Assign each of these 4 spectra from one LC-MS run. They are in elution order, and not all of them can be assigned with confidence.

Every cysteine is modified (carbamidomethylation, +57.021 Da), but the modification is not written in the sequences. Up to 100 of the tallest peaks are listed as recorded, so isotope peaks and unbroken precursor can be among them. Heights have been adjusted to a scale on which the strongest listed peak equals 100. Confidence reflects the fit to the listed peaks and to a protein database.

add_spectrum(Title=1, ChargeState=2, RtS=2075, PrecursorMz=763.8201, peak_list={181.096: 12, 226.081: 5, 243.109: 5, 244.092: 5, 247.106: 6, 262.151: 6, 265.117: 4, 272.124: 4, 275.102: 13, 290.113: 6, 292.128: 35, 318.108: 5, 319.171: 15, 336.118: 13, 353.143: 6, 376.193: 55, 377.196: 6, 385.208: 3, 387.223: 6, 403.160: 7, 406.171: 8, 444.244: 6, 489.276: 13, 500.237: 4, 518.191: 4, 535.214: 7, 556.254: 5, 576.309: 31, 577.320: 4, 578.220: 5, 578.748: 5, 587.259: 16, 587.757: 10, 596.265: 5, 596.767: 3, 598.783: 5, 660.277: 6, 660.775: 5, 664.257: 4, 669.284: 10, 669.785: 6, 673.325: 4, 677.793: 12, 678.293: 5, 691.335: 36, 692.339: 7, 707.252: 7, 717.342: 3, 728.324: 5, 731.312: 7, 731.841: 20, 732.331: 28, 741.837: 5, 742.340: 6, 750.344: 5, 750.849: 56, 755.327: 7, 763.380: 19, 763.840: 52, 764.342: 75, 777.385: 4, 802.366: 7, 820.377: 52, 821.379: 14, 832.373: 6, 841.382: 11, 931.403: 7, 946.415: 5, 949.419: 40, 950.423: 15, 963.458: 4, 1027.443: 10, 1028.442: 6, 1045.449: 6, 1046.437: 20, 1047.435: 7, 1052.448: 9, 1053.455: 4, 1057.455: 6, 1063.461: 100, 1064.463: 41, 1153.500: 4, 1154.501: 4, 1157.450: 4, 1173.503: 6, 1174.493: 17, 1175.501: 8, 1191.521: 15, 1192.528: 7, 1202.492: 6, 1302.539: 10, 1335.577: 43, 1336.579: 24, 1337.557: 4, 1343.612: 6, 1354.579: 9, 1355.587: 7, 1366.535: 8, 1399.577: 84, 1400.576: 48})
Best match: (+43.01)-EYQNEEDSLGGSR
Probability: 99%
Calculated monoisotopic mass: 1525.6281 Da
Identified fragments:
y10	1063.461
y4	376.193
y8	820.377
y10 M+1	1064.463
y9	949.419
y7	691.335
internal YQ	292.128
y6	576.309
y10-NH3	1046.437
y11-NH3	1174.493
y11-H2O++	587.259
y9 M+1	950.423
y11	1191.521
y3	319.171
y8 M+1	821.379
y5	489.276
b2	336.118
y12++	677.793
y11-H2O++ M+1	587.757
y12-NH3++	669.284
y12	1354.579
internal YQN	406.171
y11-NH3 M+1	1175.501
y10-NH3 M+1	1047.435
y11 M+1	1192.528
y9-H2O	931.403
y8-H2O	802.366
y7 M+1	692.339
internal YQNE	535.214
y12 M+1	1355.587
y4 M+1	377.196
y12-NH3++ M+1	669.785
y11-H2O	1173.503
y2	262.151
y10-H2O	1045.449
internal QN	243.109
y11++	596.265
b2-H2O	318.108
internal NE	244.092
y12++ M+1	678.293
internal NE-H2O	226.081
b4	578.220
y12-NH3	1337.557
y7-H2O	673.325
y11++ M+1	596.767

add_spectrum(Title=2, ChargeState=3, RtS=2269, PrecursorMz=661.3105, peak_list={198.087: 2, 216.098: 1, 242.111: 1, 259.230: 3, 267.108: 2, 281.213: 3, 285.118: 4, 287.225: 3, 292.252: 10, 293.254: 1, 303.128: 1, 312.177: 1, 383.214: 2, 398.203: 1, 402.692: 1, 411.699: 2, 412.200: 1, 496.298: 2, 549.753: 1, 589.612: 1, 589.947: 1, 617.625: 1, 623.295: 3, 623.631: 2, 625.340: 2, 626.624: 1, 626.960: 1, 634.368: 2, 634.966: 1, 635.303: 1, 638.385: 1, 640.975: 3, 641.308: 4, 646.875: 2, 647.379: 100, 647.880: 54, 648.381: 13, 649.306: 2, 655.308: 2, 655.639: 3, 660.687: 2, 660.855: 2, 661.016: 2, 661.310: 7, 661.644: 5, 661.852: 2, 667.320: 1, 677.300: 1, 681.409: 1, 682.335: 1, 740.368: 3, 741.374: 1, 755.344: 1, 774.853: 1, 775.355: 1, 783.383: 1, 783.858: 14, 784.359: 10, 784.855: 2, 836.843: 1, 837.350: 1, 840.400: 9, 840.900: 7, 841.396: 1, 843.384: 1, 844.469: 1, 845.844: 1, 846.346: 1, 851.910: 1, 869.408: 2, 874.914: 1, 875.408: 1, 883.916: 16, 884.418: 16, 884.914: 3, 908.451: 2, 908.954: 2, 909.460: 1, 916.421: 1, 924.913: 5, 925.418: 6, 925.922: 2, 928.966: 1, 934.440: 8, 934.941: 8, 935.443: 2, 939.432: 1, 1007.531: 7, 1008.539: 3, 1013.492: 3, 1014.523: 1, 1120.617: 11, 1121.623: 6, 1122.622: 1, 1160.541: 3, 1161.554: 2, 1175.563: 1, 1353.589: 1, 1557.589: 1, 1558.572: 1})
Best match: (+43.01)-ATSLGRPEEEEDELAHR
Probability: 99%
Calculated monoisotopic mass: 1980.9137 Da
Identified fragments:
y15++	883.916
y15++ M+1	884.418
y13++	783.858
y13++ M+1	784.359
y14++	840.400
y16++ M+1	934.941
y16++	934.440
y14++ M+1	840.900
precursor+++	661.310
precursor+++ M+1	661.644
b3-H2O	285.118
precursor-NH3+++	655.639
y6	740.368
y15++ M+2	884.914
y16+++	623.295
y3	383.214
y5	625.340
y4	496.298
precursor-H2O+++	655.308
y16+++ M+1	623.631
b2-H2O	198.087
y13++ M+2	784.855
y7	869.408
y16++ M+2	935.443
b2	216.098
y15-H2O++	874.914
y14++ M+2	841.396
y15+++	589.612
y15+++ M+1	589.947
b4-H2O	398.203
y15-H2O++ M+1	875.408
y6 M+1	741.374
y13-H2O++	774.853
y2	312.177
y13-H2O++ M+1	775.355
y12++	755.344
y11	1353.589
y11++	677.300
b3	303.128

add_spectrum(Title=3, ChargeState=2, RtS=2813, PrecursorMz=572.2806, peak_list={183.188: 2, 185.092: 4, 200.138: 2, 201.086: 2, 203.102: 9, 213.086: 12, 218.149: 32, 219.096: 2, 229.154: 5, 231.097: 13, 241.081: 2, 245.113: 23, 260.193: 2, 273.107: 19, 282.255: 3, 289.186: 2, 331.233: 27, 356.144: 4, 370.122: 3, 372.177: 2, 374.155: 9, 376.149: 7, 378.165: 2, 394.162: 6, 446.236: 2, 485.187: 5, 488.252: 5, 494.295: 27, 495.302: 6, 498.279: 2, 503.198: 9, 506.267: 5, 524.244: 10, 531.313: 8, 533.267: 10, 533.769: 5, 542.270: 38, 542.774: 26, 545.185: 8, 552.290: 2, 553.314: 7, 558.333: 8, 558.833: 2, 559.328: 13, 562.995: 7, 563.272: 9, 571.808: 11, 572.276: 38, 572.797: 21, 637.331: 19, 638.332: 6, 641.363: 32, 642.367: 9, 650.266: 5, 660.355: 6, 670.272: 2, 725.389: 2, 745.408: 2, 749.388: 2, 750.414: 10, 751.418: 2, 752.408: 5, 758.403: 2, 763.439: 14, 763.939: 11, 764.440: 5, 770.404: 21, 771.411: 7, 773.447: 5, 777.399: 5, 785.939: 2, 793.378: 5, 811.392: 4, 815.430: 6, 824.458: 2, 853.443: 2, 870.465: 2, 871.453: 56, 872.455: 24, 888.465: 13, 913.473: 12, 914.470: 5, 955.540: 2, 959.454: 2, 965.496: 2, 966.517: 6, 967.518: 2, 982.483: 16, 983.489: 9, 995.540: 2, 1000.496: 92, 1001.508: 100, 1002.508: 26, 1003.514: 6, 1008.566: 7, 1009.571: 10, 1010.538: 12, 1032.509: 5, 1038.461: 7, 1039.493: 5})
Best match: (+42.01)-TETEFYRR
Probability: 80%
Runners-up: something else (20%)
Identified fragments:
y7 M+1	1001.508
y7	1000.496
y6	871.453
precursor++	572.276
y4	641.363
y3	494.295
y7 M+2	1002.508
y6 M+1	872.455
a2	245.113
y5	770.404
b2	273.107
y7-H2O	982.483
b4	503.198
y7-H2O M+1	983.489
precursor-H2O++	563.272
b3	374.155
y4 M+1	642.367
y5 M+1	771.411
y7 M+3	1003.514
y3 M+1	495.302
b5	650.266
b4-H2O	485.187
b3-H2O	356.144
y6-H2O	853.443

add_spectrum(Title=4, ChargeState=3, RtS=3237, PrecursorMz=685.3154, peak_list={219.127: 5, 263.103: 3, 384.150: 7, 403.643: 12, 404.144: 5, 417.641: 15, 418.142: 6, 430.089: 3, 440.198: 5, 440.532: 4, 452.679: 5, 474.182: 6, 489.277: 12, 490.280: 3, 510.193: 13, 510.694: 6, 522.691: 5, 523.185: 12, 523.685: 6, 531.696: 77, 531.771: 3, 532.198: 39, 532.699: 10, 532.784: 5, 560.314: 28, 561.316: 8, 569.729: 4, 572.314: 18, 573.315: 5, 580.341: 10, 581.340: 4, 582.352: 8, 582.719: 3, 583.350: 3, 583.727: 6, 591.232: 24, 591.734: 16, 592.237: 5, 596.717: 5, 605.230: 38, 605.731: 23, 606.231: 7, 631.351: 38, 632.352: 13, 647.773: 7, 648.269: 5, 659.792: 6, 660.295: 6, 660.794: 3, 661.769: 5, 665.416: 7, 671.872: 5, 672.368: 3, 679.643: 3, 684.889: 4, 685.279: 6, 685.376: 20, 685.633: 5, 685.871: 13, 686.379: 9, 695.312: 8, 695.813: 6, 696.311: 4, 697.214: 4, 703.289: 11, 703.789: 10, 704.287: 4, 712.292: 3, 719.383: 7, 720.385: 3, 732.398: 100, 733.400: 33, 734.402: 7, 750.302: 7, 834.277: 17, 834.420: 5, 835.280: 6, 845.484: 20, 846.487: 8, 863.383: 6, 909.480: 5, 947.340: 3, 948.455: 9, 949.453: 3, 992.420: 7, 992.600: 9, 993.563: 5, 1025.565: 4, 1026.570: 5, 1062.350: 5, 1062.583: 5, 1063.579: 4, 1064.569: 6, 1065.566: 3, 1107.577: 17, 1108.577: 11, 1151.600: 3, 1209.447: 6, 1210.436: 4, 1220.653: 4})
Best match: (+43.01)-DDDHNGHIDFITAASNLR
Probability: 99%
Calculated monoisotopic mass: 2052.9249 Da
Identified fragments:
y7	732.398
b9++	531.696
b9++ M+1	532.198
b10++	605.230
y6	631.351
y7 M+1	733.400
y5	560.314
b10++ M+1	605.731
y8	845.484
y10	1107.577
b7	834.277
b7++	417.641
y6 M+1	632.352
y4	489.277
b9-NH3++	523.185
y10 M+1	1108.577
b12-H2O++	703.289
b9++ M+2	532.699
b12-H2O++ M+1	703.789
y17++	948.455
y8 M+1	846.487
y5 M+1	561.316
b10++ M+2	606.231
y7 M+2	734.402
b9-NH3++ M+1	523.685
b8++	474.182
b10	1209.447
b7++ M+1	418.142
b7 M+1	835.280
b11++	661.769
b9-H2O++	522.691
b10-NH3++	596.717
b12-H2O++ M+2	704.287
y11	1220.653
b6	697.214
precursor-NH3+++	679.643
b12++	712.292
internal DF	263.103
y4 M+1	490.280

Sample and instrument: Sample source (organism): Homo sapiens. Experimental condition: strain: BT-474; material: cultured breast cancer cells; extract: full proteome, hydrophilic strong anion exchange fractionation; fraction: 20. Proteins were proteolysed with trypsin. The method of fragmentation was HCD.